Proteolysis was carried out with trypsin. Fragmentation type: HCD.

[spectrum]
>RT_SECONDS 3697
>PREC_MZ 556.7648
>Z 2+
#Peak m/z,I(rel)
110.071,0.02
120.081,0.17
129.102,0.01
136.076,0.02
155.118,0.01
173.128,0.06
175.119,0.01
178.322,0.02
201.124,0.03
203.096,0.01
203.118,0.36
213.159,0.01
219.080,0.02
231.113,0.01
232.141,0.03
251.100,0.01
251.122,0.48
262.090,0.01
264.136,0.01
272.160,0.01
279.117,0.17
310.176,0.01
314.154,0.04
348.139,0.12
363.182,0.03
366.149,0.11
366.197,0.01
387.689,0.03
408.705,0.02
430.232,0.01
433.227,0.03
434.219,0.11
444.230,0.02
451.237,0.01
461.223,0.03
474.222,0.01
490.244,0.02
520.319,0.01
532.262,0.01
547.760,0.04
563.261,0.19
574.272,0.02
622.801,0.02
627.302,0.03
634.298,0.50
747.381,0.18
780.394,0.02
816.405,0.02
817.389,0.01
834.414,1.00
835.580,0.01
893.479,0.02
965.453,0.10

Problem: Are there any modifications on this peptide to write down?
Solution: No.

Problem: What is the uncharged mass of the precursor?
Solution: From (m/z − 1.00728) × 2 we get 1111.515 Da.

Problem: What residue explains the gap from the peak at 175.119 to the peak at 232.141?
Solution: The separation is 57.022, consistent with glycine (G) at residue mass 57.021.

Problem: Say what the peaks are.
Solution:
120.081 imm(F)
173.128 SI-CO internal
175.119 y_1
201.124 SI internal
219.080 MS internal
232.141 y_2
251.122 a_2
272.160 SIA internal
279.117 b_2
348.139 b_3-H2O
363.182 y_3
366.149 b_3
408.705 y_8-H2O²⁺
434.219 y_4
461.223 b_4-H2O
474.222 y_9-H2O²⁺
532.262 b_5-H2O
547.760 precursor-H2O²⁺
563.261 y_5
634.298 y_6
747.381 y_7
816.405 y_8-H2O
817.389 y_8-NH3
834.414 y_8
965.453 y_9

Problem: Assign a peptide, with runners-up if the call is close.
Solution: FMSIAEAMGR (confidence 99%)
Likely interfering peptide: RGFEHFIMEPLYK (3+, m/z 556.28): y_2 310.176, b_4 490.244, b_5 627.302, y_6 780.394, y_7 893.479